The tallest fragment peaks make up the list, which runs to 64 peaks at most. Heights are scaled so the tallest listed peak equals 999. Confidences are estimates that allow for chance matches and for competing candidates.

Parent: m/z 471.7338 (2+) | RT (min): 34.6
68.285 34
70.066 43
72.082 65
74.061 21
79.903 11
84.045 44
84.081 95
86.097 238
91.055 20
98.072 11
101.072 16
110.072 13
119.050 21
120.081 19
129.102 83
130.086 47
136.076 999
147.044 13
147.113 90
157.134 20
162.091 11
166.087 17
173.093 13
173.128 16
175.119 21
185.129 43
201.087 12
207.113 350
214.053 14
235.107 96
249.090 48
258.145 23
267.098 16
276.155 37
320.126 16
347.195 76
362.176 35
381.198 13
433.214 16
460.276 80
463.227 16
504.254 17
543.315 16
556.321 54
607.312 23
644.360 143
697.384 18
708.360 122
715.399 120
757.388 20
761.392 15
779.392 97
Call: YATM[Oxidation]LAEK (99%)
Calculated mass: 941.4528 Da
Error: +0.2 ppm
Share of listed intensity explained: 86%
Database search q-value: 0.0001
Source protein: phosphoenolpyruvate carboxykinase (ATP) (CHLRE_02g141400v5, A8J0N7)
Taxon: Chlamydomonas reinhardtii
Order not shown by the fragments: none
What each peak is:
m/z 147.113: y1
m/z 276.155: y2
m/z 347.195: y3
m/z 460.276: y4
m/z 607.312: y5
m/z 708.360: y6
m/z 779.392: y7
m/z 235.107: b2
m/z 129.102: y1-18
m/z 130.086: y1-17
m/z 258.145: y2-18
m/z 543.315: y5-64
m/z 644.360: y6-64
m/z 715.399: y7-64
m/z 761.392: y7-18
m/z 381.198: y7-18(2+)
m/z 207.113: a2
m/z 157.134: LA-28 internal
m/z 173.093: AT internal
m/z 185.129: LA internal
m/z 201.087: AE internal
m/z 249.090: TM[Oxidation] internal
m/z 320.126: ATM[Oxidation] internal
m/z 362.176: TM[Oxidation]L internal
m/z 433.214: ATM[Oxidation]L internal
m/z 74.061: Imm-T
m/z 84.045: Imm-E-18
m/z 84.081: Imm-K-17
m/z 86.097: Imm-L/I
m/z 136.076: Imm-Y

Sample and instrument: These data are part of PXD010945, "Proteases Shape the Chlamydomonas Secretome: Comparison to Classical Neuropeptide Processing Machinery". Species of origin: Chlamydomonas reinhardtii. Recorded for this sample: material: soluble secretome of mating gametes; extract: SDS-PAGE gel slice, tryptic digest. Protein digestion was performed with trypsin. Data acquired on Orbitrap Fusion.